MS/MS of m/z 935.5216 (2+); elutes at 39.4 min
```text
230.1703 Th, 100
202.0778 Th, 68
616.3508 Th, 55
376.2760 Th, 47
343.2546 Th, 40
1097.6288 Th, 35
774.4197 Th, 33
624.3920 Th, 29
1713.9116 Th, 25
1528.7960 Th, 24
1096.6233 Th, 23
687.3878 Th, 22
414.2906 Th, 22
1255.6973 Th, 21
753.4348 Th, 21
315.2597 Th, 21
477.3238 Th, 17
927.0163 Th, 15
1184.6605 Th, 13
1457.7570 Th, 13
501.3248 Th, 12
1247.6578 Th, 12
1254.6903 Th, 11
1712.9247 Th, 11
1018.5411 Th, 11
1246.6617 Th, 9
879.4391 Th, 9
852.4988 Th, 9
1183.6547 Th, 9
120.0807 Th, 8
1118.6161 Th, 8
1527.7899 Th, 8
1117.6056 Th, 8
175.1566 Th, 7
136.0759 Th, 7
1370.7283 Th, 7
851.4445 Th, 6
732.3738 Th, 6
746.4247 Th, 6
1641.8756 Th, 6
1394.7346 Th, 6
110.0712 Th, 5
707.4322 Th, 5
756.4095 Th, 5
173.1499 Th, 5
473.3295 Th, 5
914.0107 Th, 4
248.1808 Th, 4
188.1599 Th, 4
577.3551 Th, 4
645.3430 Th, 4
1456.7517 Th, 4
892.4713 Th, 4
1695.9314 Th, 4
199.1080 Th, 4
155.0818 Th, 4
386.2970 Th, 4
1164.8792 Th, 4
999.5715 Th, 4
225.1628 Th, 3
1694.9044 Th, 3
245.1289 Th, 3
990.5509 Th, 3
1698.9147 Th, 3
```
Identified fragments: immonium F (120.08) | whole tag (230.17) | int PF (245.13) | a1 (315.26) | b1 (343.25) | y1 (376.28) | a2 (386.30) | b2 (414.29) | a3 (473.33) | y2 (477.32) | b3 (501.32) | b4 (616.35) | y3 (624.39) | b5 (687.39) | a6 (746.42) | y4 (753.43) | b6-18 (756.41) | b6 (774.42) | y5 (852.50) | precursor-17(2+) (927.02) | a8 (990.55) | y6 (999.57) | b8 (1018.54) | y7 (1096.62) | b9 (1117.61) | b9 13C (1118.62) | y8 (1183.65) | y8 13C (1184.66) | b10 (1246.66) | b10 13C (1247.66) | y9 (1254.69) | y11 (1456.75) | y12 (1527.79)
Top hit: [TMT6plex]-IASDASPFVEFTK[TMT6plex] [99%]
Mods: a TMT 6/10/11-plex tag on the N-terminus and a TMT 6/10/11-plex tag on K13
Cleavages seen: 12 of 12
Precursor neutral mass: 1869.029 Da
Cleavage: one end was not made by the enzyme

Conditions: The sample was taken from Chryseobacterium sp. P567. Experimental condition: strain: WX1; material: cells; time: 24 h; medium: doxycycline degradation medium. Cleaved with trypsin. These are HCD spectra acquired on Orbitrap Exploris 480.